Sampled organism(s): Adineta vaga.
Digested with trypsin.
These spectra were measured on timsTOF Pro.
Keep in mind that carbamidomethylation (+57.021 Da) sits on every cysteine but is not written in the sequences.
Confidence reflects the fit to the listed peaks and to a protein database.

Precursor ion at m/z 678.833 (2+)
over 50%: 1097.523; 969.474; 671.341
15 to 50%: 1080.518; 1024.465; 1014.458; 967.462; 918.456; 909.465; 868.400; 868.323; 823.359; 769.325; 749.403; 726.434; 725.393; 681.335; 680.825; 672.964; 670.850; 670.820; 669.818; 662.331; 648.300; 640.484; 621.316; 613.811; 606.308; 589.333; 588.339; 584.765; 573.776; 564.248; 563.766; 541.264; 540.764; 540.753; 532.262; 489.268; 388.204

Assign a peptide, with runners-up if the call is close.
MKQEDHVVNEK (99%)

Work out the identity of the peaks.
1097.523 is y9, 969.474 is y8, 588.339 is y5, 769.325 is b6, 541.264 is b9++, 725.393 is y6, 540.753 is y9-NH3++, 669.818 is parent-H2O++, 967.462 is b8, 868.400 is b7, 532.262 is b9-H2O++, 388.204 is b3, 489.268 is y4